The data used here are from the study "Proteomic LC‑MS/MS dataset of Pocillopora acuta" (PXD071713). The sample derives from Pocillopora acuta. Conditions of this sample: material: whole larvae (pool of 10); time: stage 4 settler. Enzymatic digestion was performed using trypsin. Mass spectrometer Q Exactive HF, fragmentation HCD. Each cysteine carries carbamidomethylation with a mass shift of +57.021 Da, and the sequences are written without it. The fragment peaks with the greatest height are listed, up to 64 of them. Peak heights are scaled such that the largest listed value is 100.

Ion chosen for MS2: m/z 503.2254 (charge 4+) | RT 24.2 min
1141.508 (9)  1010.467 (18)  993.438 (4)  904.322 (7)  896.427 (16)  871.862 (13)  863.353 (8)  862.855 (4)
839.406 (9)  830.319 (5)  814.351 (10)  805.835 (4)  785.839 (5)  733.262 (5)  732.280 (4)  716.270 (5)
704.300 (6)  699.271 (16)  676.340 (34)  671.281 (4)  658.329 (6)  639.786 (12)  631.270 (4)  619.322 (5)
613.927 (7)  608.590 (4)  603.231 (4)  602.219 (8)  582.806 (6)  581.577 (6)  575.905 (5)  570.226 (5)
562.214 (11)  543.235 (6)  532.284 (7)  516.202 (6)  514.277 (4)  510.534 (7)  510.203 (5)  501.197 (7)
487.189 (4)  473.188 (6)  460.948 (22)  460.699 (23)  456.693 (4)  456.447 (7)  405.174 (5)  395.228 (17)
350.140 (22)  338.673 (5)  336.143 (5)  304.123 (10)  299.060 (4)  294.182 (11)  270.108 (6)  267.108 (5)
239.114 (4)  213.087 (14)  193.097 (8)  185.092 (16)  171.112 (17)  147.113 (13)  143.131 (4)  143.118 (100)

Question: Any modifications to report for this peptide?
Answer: No.

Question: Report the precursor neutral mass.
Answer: It comes to 2008.872 Da, via (m/z − 1.00728) × 4.

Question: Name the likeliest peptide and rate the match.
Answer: GIPDGYEHMNGYGSHTFK
ID confidence: 0.99

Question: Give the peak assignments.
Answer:
mz,ion
143.118,a2
147.113,y1
171.112,b2
185.092,int. PD-CO
213.087,int. PD
239.114,int. HT
267.108,int. EH
270.108,int. PDG
294.182,y2
338.673,y6++
395.228,y3
460.699,y16++++
460.948,y16++++ isotope
487.189,int. GYEH
514.277,y4-H2O
532.284,y4
543.235,y14+++
562.214,int. PDGYE
581.577,y15+++
613.927,y16+++
619.322,y5
631.270,y11-NH3++
639.786,y11++
658.329,y6-H2O
676.340,y6
699.271,int. PDGYEH
785.839,y13++
805.835,y14-NH3++
814.351,y14++
839.406,y7
862.855,y15-H2O++
863.353,y15-NH3++
871.862,y15++
896.427,y8
993.438,y9-NH3
1010.467,y9
1141.508,y10